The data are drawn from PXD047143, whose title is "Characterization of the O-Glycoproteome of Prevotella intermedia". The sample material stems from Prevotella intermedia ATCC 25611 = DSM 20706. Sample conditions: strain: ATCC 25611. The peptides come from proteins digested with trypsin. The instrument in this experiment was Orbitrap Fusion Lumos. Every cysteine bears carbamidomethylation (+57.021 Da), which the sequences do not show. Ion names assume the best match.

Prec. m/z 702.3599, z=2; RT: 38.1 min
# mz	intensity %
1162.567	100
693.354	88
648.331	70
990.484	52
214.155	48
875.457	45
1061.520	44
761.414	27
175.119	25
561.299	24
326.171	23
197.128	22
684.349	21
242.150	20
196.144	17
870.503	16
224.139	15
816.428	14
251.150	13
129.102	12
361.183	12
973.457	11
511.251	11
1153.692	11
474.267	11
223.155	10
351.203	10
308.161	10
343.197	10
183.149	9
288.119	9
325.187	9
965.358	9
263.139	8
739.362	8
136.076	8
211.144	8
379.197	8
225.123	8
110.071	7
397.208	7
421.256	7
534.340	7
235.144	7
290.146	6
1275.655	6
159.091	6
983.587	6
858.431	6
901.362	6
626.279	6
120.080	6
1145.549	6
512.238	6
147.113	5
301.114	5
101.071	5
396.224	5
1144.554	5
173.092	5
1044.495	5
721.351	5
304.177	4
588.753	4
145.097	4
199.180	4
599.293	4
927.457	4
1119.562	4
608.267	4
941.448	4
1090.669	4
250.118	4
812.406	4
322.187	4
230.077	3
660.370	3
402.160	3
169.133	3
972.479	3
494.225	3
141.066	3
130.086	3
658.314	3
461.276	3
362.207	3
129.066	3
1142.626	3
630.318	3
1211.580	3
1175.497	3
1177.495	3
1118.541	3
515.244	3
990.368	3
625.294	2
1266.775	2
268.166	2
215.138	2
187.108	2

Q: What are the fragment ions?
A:
1162.567 y11+
693.354 parent-H2O++
648.331 y6+
990.484 y9+
214.155 a2+
875.457 y8+
1061.520 y10+
761.414 y7+
175.119 y1+
561.299 y5+
326.171 b3-NH3+
197.128 int LT-H2O
242.150 b2+
224.139 b2-H2O+
361.183 y3+
973.457 y9-NH3+
511.251 b5-H2O+
474.267 y4+
343.197 b3+
288.119 int TAD
325.187 b3-H2O+
739.362 b7-NH3+
225.123 b2-NH3+
397.208 b4-NH3+
290.146 y2+
1275.655 y12+
858.431 y8-NH3+
626.279 b6-NH3+
1145.549 y11-NH3+
512.238 b5-NH3+
301.114 int ADN
101.071 a1+
396.224 b4-H2O+
1144.554 y11-H2O+
173.092 int TA
1044.495 y10-NH3+
145.097 int TA-CO
230.077 int DN
402.160 int TADN
972.479 y9-H2O+
630.318 y6-H2O+
1211.580 b12-H2O+
625.294 b6-H2O+
215.138 int LT

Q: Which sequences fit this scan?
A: QLTADNLSSLADR (very strong)
Probable co-eluting peptide: HLAVLPLGGANITK/2 at m/z 702.42, with y1+ 147.113, b2+ 251.150, b3+ 322.187, b4+ 421.256, b5+ 534.340, y7+ 660.370, y9+ 870.503, y10+ 983.587, y12+ 1153.692, y13+ 1266.775